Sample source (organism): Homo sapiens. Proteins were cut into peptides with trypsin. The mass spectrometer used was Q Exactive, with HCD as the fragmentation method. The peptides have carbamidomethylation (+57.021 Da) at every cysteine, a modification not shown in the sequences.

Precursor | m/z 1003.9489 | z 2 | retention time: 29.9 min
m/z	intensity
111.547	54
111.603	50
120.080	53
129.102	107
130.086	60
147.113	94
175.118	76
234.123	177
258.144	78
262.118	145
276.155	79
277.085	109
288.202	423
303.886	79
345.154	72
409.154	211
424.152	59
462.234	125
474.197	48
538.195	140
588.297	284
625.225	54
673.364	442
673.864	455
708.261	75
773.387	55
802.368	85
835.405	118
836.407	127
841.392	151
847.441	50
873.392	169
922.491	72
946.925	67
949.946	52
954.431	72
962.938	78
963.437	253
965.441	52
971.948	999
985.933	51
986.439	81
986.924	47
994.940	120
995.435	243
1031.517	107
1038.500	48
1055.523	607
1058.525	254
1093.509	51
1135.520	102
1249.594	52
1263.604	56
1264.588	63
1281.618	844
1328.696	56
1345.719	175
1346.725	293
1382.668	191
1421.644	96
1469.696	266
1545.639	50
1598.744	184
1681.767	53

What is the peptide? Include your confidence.
NFM[Oxidation]ESTPEPRPNEWEK (high)

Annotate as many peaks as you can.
{"y1": 147.11, "y2": 276.16, "y3": 462.23, "y6": 802.37, "y8": 1055.52, "y10": 1281.62, "y11": 1382.67, "y12": 1469.70, "y13": 1598.74, "y14²⁺": 873.39, "y15²⁺": 946.93, "b2": 262.12, "b3": 409.15, "b4": 538.20, "b5": 625.23, "y1-H2O": 129.10, "y1-NH3": 130.09, "y2-H2O": 258.14, "y8-NH3": 1038.50, "y10-H2O": 1263.60, "y10-NH3": 1264.59, "y14-CH4SO": 1681.77, "y14-CH4SO²⁺": 841.39, "b3-CH4SO": 345.15, "b4-CH4SO": 474.20, "b6-H2O": 708.26, "a2": 234.12, "parent-CH4SO²⁺": 971.95, "parent-H2O²⁺": 994.94, "parent-NH3²⁺": 995.44, "internal-M[Oxidation]E": 277.09, "internal-FM[Oxidation]E": 424.15, "immonium F": 120.08}

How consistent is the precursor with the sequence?
We calculate m/z 1003.9493, so the error is -0.4 ppm.